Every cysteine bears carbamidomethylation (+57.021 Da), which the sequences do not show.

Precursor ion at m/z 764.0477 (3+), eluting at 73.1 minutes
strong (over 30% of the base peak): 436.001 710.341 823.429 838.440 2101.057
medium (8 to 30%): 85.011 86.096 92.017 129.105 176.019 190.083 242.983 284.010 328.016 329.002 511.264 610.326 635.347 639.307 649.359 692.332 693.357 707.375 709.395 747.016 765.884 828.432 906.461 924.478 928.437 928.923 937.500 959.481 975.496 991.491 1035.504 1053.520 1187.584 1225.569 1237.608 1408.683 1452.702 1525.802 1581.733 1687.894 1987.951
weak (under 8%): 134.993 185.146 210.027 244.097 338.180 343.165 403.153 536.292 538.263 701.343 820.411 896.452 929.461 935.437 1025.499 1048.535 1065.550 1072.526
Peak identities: 86.096 imm. L/I, 190.083 y3+, 338.180 b3+, 511.264 y6+, 538.263 b5+, 610.326 y7+, 639.307 b6+, 692.332 b7-H2O+, 709.395 y8+, 710.341 b7+, 823.429 b8+, 838.440 y9+, 906.461 b9-H2O+, 924.478 b9+, 937.500 y10+, 1035.504 b10-H2O+, 1048.535 y11-NH3+, 1053.520 b10+, 1065.550 y11+, 1225.569 b12+, 1237.608 y13+, 1452.702 b14+, 1581.733 b15+, 1987.951 b19+, 2101.057 b20+
Candidate peptides: {"SLHAETALTEGDQVEVVHAIGGG": "99%"}
Intensity explained: 55% | Bonds covered: 15 of 22 | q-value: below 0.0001 | From protein: Sulfur carrier protein ThiS (PS683_02220, A0A5E6R1V9) | Taxon: Pseudomonas fluorescens | Precursor neutral mass: 2289.121 Da

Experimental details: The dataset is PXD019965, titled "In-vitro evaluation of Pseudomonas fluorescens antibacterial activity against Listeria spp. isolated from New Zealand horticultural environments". Sample organism: Pseudomonas fluorescens. The sample: material: cells; medium: BHI broth; time: 24 h growth; extract: whole-cell lysate, tryptic digest. For digestion, trypsin was used. Recorded on TripleTOF 6600.